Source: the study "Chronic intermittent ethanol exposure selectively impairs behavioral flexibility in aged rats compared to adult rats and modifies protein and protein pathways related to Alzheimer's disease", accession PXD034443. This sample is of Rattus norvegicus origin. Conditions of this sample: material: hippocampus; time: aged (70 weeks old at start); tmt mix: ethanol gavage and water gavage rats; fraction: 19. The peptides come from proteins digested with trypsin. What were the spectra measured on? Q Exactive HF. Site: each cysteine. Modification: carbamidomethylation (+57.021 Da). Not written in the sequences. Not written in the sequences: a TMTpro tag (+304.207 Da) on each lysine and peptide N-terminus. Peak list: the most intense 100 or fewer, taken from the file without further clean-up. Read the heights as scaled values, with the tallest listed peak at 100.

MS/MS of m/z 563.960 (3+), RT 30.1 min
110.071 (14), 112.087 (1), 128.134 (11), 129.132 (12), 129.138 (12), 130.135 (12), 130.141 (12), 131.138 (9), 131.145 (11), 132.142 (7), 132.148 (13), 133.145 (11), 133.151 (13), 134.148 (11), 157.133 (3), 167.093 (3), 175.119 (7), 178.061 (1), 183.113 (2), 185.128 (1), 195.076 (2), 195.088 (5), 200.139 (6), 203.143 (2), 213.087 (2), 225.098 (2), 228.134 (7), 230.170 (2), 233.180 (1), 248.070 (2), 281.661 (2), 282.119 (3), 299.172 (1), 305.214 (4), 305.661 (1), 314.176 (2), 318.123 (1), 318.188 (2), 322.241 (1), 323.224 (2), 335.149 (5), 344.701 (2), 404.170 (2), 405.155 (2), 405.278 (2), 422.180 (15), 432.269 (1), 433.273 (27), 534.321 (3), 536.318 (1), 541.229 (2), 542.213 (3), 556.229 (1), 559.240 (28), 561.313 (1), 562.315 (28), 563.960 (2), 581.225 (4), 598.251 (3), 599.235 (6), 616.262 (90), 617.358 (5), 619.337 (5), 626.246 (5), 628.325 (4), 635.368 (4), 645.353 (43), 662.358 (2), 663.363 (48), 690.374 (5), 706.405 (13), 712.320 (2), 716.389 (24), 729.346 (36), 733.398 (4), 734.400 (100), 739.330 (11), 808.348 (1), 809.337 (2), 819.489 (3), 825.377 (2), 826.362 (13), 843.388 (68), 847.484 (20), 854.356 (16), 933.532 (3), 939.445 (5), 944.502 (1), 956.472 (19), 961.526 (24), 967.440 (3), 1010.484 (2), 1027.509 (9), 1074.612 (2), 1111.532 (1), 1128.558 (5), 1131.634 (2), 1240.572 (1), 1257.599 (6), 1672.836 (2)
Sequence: QETAINIGHSCR
Confidence: almost certain
Modified residues: only the fixed ones; Elemental formula: C63[13C]7H117N21[15N]2O23S; Theoretical neutral mass: 1688.8589 Da; Backbone bonds with an ion: 11 of 11; Species: Rattus norvegicus; Order not fixed by the main ion series: none
Fragment ions:
110.071	imm(H)
112.087	imm(R-NH3)
128.134	reporter
129.132	reporter
129.138	reporter
130.135	reporter
130.141	reporter
131.138	reporter
131.145	reporter
132.142	reporter
132.148	reporter
133.145	reporter
133.151	reporter
134.148	reporter
157.133	int AI-CO
167.093	int GH-CO
175.119	y1
185.128	int AI
195.088	int GH
200.139	int IN-CO
225.098	int HS
228.134	int IN
248.070	int SC
282.119	int GHS
299.172	int AIN
305.214	tag ion
318.123	y2-NH3
335.149	y2
404.170	y3-H2O
405.155	y3-NH3
405.278	a1
422.180	y3
433.273	b1
534.321	a2
541.229	y4-H2O
542.213	y4-NH3
559.240	y4
562.315	b2
563.960	precursor^3
598.251	y5-H2O
599.235	y5-NH3
616.262	y5
635.368	a3
645.353	b3-H2O
663.363	b3
706.405	a4
712.320	y6-NH3
716.389	b4-H2O
729.346	y6
734.400	b4
819.489	a5
825.377	y7-H2O
826.362	y7-NH3
843.388	y7
847.484	b5
933.532	a6
939.445	y8-NH3
944.502	b6-NH3
956.472	y8
961.526	b6
1010.484	y9-NH3
1027.509	y9
1074.612	b7
1111.532	y10-NH3
1128.558	y10
1131.634	b8
1240.572	y11-NH3
1257.599	y11